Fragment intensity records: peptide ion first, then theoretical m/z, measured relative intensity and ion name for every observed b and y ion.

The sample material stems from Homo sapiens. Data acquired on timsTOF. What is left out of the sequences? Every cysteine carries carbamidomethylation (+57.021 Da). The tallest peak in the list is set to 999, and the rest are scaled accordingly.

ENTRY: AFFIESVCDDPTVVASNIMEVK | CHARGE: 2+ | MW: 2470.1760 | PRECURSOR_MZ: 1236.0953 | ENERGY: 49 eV
#m/z	Relative	Ion
820.423	999	y7
479.265	841	b4
1481.662	824	b13
366.181	727	b3
1089.597	727	y10
733.391	657	y6
891.460	657	y8
1677.782	596	y15
695.340	579	b6
1069.466	579	b9
954.439	570	b8
794.408	456	b7
990.529	394	y9
1580.730	386	b14
1287.698	368	y12
1517.752	342	y14
506.264	289	y4
608.308	254	b5
1402.725	237	y13

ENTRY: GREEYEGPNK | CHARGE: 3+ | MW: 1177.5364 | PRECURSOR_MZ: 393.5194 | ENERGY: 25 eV
#m/z	Relative	Ion
472.215	999	b4
415.230	875	y4
544.273	758	y5
343.172	527	b3
358.208	421	y3
318.143	406	b5^2+
261.156	311	y2
821.342	245	b7
635.278	227	b5
561.265	212	y9^2+
707.336	183	y6
764.321	168	b6

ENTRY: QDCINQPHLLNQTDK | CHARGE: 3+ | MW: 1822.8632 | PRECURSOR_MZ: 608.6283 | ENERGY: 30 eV
#m/z	Relative	Ion
484.762	999	y8^2+
710.881	716	y12^2+
654.339	702	y11^2+
597.317	570	y10^2+
363.187	514	y3
244.093	467	b2
497.214	462	b8^2+
848.410	452	y14^2+
517.208	438	b4
533.288	410	y9^2+
831.457	396	y7
839.386	372	b14^2+
246.127	353	y4^2+
404.123	292	b3
790.896	264	y13^2+
718.373	240	y6
781.873	221	b13^2+
1065.569	207	y9
631.250	203	b5
605.289	184	y5
968.516	137	y8

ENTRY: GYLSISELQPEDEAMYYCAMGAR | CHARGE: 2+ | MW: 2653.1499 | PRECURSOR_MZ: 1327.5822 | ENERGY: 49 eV
#m/z	Relative	Ion
991.509	999	b9
991.412	981	y8
863.451	936	b8
621.324	855	b6
665.286	855	y6
750.367	801	b7
505.255	765	y5
1322.533	621	y11
421.208	603	b4
1122.453	432	y9
1532.712	423	b14
1663.752	396	b15
534.292	306	b5

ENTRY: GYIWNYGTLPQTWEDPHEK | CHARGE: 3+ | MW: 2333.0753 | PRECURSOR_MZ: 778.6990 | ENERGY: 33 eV
#m/z	Relative	Ion
633.791	999	y10^2+
769.368	749	y13^2+
634.298	696	b5
470.712	573	y7^2+
221.092	563	b2
510.267	563	y4
334.176	529	b3
1000.961	490	y16^2+
690.333	470	y11^2+
854.383	416	b7
754.337	387	y6
1057.503	382	y17^2+
625.294	367	y5
907.921	362	y15^2+
850.899	333	y14^2+
740.857	313	y12^2+
797.362	304	b6
1537.728	235	y13
940.416	215	y7
520.255	201	b4
1169.522	196	y9
1379.659	186	y11
1266.575	176	y10
1041.464	122	y8

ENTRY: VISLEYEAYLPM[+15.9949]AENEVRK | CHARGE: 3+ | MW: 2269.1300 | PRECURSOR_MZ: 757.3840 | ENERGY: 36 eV
#m/z	Relative	Ion
1029.496	999	y17^2+
213.160	836	b2
683.345	566	y11^2+
929.438	429	y15^2+
300.192	274	b3
413.276	274	b4

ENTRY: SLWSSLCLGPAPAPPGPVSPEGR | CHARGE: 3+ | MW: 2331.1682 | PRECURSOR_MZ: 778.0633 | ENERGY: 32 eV
#m/z	Relative	Ion
496.762	999	y10^2+
580.807	352	y12^2+
387.203	292	b3
886.462	221	y18^2+
371.198	207	y7^2+
749.904	184	y16^2+
895.463	171	y9
1172.577	169	b11
399.709	163	y8^2+
798.410	161	y8
448.235	149	y9^2+
1066.533	146	y21^2+
973.494	141	y20^2+
829.920	139	y17^2+
741.389	138	y7
545.268	136	y5
664.852	128	y14^2+
929.978	116	y19^2+
474.235	115	b4
644.336	113	y6
834.381	110	b7
693.362	106	y15^2+
1269.630	106	b12
674.351	98	b6
561.267	90	b5
1340.667	90	b13
1004.487	83	b9
947.466	76	b8
1160.606	65	y12
1063.553	60	y11
458.236	58	y4
992.516	56	y10
1385.717	45	y15

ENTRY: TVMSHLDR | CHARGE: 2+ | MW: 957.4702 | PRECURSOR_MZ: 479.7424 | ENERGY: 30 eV
#m/z	Relative	Ion
758.361	999	y6
540.289	557	y4
627.321	369	y5
403.230	198	y3
290.146	146	y2
669.339	106	b6
419.196	95	b4
556.255	91	b5
332.164	88	b3
784.366	72	b7
857.430	72	y7

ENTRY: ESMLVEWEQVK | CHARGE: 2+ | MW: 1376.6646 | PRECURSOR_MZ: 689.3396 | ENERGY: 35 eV
#m/z	Relative	Ion
818.404	999	y6
689.362	385	y5
461.206	309	b4
560.275	285	b5
1030.557	266	y8
1248.629	189	y10
689.317	165	b6
348.122	143	b3
374.240	140	y3
246.181	125	y2
917.473	120	y7
503.282	90	y4
217.082	82	b2
1132.498	82	b9
1231.566	82	b10
1161.597	73	y9

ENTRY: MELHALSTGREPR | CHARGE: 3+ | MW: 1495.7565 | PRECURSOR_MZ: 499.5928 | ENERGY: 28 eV
#m/z	Relative	Ion
493.773	999	y9^2+
683.365	983	y12^2+
613.303	822	b11^2+
661.830	800	b12^2+
458.254	634	y8^2+
272.172	607	y2
401.712	483	y7^2+
562.302	483	y10^2+
618.844	483	y11^2+
358.196	473	y6^2+
261.090	462	b2
582.270	328	b5
695.354	322	b6
511.233	311	b4
915.501	290	y8
802.417	285	y7
715.385	236	y6
940.456	107	b9